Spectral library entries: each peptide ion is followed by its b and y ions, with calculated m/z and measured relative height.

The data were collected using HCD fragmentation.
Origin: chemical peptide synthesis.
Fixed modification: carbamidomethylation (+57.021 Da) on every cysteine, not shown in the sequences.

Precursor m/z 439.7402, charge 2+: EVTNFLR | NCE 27
175.119 <270> y1
229.118 <110> b2
275.161 <10> y4(2+)
288.203 <300> y2
325.685 <120> y5(2+)
375.219 <10> y6(2+)
435.271 <519> y3
549.314 <470> y4
650.362 <999> y5
749.430 <20> y6

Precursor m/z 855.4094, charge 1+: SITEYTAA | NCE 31
161.092 <207> y2
201.123 <999> b2
262.140 <245> y3
302.171 <716> b3
425.203 <151> y4
431.214 <905> b4
594.277 <189> b5
695.325 <207> b6

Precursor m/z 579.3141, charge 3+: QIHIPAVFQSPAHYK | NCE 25
147.113 <152> y1
242.150 <195> b2
308.166 <130> y5(2+)
310.176 <130> y2
330.695 <22> b6(2+)
351.682 <109> y6(2+)
379.209 <65> b3
380.229 <43> b7(2+)
415.711 <65> y7(2+)
453.763 <130> b8(2+)
489.246 <369> y8(2+)
492.293 <217> b4
517.793 <43> b9(2+)
538.780 <43> y9(2+)
561.309 <43> b10(2+)
574.298 <543> y10(2+)
615.325 <825> y5
660.383 <261> b6
679.367 <109> y12(2+)
702.357 <999> y6
747.896 <478> y13(2+)
759.451 <739> b7
830.416 <478> y7
906.520 <239> b8
977.484 <348> y8

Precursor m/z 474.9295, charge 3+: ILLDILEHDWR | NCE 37
175.119 <110> y1
227.175 <220> b2
307.146 <120> y4(2+)
361.198 <999> y2
371.667 <30> y5(2+)
428.209 <100> y6(2+)
455.286 <30> b4
476.225 <120> y3
484.751 <50> y7(2+)
542.265 <40> y8(2+)
598.807 <30> y9(2+)
613.284 <300> y4
742.327 <360> y5
855.411 <350> y6
968.495 <100> y7
1083.522 <160> y8

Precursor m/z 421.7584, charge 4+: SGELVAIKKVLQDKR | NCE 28
145.061 <320> b2
175.119 <220> y1
274.103 <120> b3
303.214 <460> y2
330.195 <30> y5(2+)
338.885 <20> y8(3+)
376.580 <30> y9(3+)
379.730 <30> y6(2+)
387.187 <50> b4
399.740 <80> b8(2+)
400.259 <220> y10(3+)
418.241 <60> y3
433.282 <470> y11(3+)
443.777 <90> y7(2+)
470.977 <709> y12(3+)
486.256 <20> b5
507.825 <220> y8(2+)
513.321 <20> b10(2+)
513.991 <460> y13(3+)
532.998 <999> y14(3+)
546.299 <90> y4
564.367 <190> y9(2+)
599.885 <749> y10(2+)
649.419 <360> y11(2+)
659.383 <70> y5
705.961 <140> y12(2+)
758.452 <50> y6
886.547 <50> y7
1014.642 <10> y8

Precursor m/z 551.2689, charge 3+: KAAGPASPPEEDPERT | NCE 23
251.635 <70> y4(2+)
292.164 <20> b7(2+)
309.148 <30> y5(2+)
328.198 <10> b4
340.690 <60> b8(2+)
373.669 <20> y6(2+)
389.216 <50> b9(2+)
453.738 <50> b10(2+)
486.717 <40> y8(2+)
496.288 <60> b6
502.262 <190> y4
518.259 <60> b11(2+)
535.243 <999> y9(2+)
575.772 <60> b12(2+)
578.759 <50> y10(2+)
583.320 <529> b7
617.289 <100> y5
680.373 <20> b8
746.332 <90> y6
875.374 <50> y7
906.468 <30> b10
972.427 <150> y8
1150.537 <10> b12

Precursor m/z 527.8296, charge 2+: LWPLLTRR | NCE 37
175.119 <210> y1
273.180 <30> y4(2+)
300.171 <110> b2
329.722 <20> y5(2+)
378.248 <999> y6(2+)
397.223 <20> b3
432.268 <40> y3
471.288 <160> y7(2+)
545.352 <60> y4
658.436 <50> y5
755.489 <310> y6
880.540 <10> b7

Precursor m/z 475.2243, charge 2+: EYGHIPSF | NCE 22
166.086 <999> y1
253.118 <270> y2
293.113 <30> b2
350.171 <300> y3
392.685 <20> b7(2+)
410.703 <10> y7(2+)
463.255 <30> y4
487.194 <70> b4
600.278 <170> b5
657.336 <130> y6
697.330 <60> b6
784.362 <150> b7
820.399 <20> y7

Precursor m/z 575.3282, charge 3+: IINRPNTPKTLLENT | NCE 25
120.066 <861> y1
227.175 <534> b2
234.108 <620> y2
249.163 <34> b4(2+)
341.218 <52> b3
354.711 <34> b6(2+)
363.151 <69> y3
405.235 <155> b7(2+)
458.261 <17> y8(2+)
497.319 <224> b4
517.809 <34> b9(2+)
568.333 <155> b10(2+)
624.875 <258> b11(2+)
681.417 <482> b12(2+)
690.367 <207> y6
708.415 <86> b6
745.938 <999> b13(2+)
749.405 <413> y13(2+)
802.960 <551> b14(2+)
805.947 <121> y14(2+)
809.463 <379> b7
915.515 <34> y8
1034.611 <34> b9
1135.658 <52> b10

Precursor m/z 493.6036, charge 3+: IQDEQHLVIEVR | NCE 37
175.119 <380> y1
242.150 <90> b2
274.187 <829> y2
376.172 <30> b6(2+)
403.230 <210> y3
433.266 <220> y7(2+)
497.296 <20> y8(2+)
516.314 <490> y4
561.817 <40> y9(2+)
615.382 <999> y5
619.330 <110> y10(2+)
683.360 <30> y11(2+)
728.466 <899> y6
751.337 <70> b6
865.525 <460> y7
993.584 <90> y8
1122.627 <60> y9